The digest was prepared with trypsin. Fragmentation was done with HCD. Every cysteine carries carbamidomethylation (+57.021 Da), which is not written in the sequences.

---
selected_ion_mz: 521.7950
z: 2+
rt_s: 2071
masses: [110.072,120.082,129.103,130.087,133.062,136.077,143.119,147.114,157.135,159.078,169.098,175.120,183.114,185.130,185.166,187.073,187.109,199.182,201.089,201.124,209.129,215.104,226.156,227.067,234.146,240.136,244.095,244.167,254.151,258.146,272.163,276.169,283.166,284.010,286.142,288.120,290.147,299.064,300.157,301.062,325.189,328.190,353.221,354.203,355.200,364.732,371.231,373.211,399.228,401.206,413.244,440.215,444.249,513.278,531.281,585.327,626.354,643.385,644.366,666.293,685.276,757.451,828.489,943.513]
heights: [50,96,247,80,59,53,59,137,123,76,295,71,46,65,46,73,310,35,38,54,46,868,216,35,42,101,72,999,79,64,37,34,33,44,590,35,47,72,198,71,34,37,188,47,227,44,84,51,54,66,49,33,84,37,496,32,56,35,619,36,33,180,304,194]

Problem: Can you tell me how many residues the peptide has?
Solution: It has 10 residues.

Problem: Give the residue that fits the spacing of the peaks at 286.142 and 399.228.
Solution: The residue mass of leucine or isoleucine (L/I) is 113.084, which matches the gap of 113.086.

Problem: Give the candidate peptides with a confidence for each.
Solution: VDALLSAQ(+0.98)PK
Match probability: 99%

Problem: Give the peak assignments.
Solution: y1 = 147.114; y2 = 244.167; y3 = 373.211; y4 = 444.249; y5 = 531.281; y6 = 644.366; y7 = 757.451; y8 = 828.489; y9 = 943.513; b2 = 215.104; b3 = 286.142; b4 = 399.228; y1-H2O = 129.103; y1-NH3 = 130.087; y2-H2O = 226.156; y3-H2O = 355.200; y6-H2O = 626.354; a2 = 187.109; a3 = 258.146; a4 = 371.231; parent-NH3++ = 513.278; int AL-CO = 157.135; int SA = 159.078; int LS-H2O = 183.114; int AL = 185.130; int DA = 187.073; int AQ(+0.98) = 201.089; int LS = 201.124; int LSA-H2O = 254.151; int LSA = 272.163; int SAQ(+0.98) = 288.120; int DAL = 300.157; int LSAQ(+0.98) = 401.206; int DALL = 413.244

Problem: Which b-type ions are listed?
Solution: b2, b3 and b4.